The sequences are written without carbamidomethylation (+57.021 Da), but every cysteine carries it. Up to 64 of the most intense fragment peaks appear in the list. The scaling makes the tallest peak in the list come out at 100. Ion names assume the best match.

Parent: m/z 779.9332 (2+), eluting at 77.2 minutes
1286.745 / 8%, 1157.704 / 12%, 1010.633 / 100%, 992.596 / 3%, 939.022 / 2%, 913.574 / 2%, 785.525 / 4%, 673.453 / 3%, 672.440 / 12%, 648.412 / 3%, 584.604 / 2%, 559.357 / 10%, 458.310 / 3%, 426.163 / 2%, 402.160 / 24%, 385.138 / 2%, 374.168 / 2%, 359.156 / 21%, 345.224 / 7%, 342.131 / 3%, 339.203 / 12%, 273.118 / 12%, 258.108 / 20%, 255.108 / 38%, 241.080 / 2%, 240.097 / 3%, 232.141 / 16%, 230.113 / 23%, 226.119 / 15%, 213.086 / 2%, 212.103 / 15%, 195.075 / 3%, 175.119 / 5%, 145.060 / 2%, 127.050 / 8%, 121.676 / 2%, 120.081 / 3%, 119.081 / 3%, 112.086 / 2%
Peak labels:
y1 +R	175.119
y2 +G	232.141
y3 +I	345.224
y4 +L	458.310
y5 +T	559.357
y6 +L	672.440
y7 +I	785.525
y8 +Q	913.574
y9 +P	1010.633
y10 +F	1157.704
y11 +E	1286.745
b1 +[Carbamyl]-T	145.060
b2 +Q	273.118
b3 +E	402.160
b2-H2O	255.108
b3-NH3	385.138
a3	374.168
int(PQ)	226.119
int(QE-CO)	230.113
int(QE-H2O)	240.097
int(QE)	258.108
int(PQI)	339.203
imm(R-NH3)	112.086
imm(F)	120.081
Potential peptides: {"[Carbamyl]-TQEFPQILTLIGR": "99%"}
Modifications: carbamylation on the N-terminus; Molecular formula: C70H115N19O21; Error: +0.2 ppm; Source protein: Endoplasmic reticulum aminopeptidase 1 (ERAP1, Q9NZ08); Position in protein: 829-841; Taxon: Homo sapiens; Neutral mass: 1557.852 Da

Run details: The biological material was derived from Homo sapiens. Sample details: material: lung tissue; clinical group: lung squamous cell carcinoma tumor; method: label-free LC-MS/MS, Q Exactive, basic reversed-phase fractionation; fraction: bRPLC fraction 03. Enzymatic digestion was performed using trypsin. Fragmentation was done with HCD.